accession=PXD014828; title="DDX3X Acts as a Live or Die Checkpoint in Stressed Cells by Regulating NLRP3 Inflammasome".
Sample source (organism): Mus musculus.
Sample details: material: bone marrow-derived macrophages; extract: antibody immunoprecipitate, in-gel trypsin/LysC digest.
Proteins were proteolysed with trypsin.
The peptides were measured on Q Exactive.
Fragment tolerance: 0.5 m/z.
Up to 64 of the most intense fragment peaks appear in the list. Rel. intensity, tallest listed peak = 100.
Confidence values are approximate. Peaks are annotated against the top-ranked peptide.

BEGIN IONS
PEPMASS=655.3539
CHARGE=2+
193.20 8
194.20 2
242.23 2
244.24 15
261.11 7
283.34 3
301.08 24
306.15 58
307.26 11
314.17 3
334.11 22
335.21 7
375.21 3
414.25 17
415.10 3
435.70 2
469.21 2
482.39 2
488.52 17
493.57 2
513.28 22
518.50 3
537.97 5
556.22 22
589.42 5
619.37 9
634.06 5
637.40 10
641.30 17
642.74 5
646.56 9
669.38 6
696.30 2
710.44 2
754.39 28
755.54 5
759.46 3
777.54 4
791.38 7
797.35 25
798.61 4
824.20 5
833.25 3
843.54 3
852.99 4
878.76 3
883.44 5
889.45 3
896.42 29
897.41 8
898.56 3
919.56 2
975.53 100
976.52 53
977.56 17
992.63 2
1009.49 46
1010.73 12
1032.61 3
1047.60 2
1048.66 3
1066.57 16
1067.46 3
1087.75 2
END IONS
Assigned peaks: 244.24 y2 +PQ; 301.08 y3 +G; 414.25 y4 +L; 513.28 y5 +V; 641.30 y6 +Q; 754.39 y7 +L; 883.44 y8 +E; 314.17 b3 +SPE; 556.22 b5 +LE; 669.38 b6 +L; 797.35 b7 +Q; 896.42 b8 +V; 1009.49 b9 +L; 1066.57 b10 +G; 1048.66 b10-H2O; 646.56 p-H2O++; 415.10 y4 iso1; 755.54 y7 iso1; 897.41 b8 iso1; 1067.46 b10 iso1
Possible peptides:
1. SPELELQVLGPQ: 99%
Modified residues: none
Chemical formula: C58H96N14O20
Precursor mass error: +0.5 ppm
Share of listed intensity explained: 42%
Bond coverage: 8 of 11
Protein match: High affinity immunoglobulin gamma Fc receptor I (Fcgr1, P26151)
Stretches of unproven order: S1-E3, P11-Q12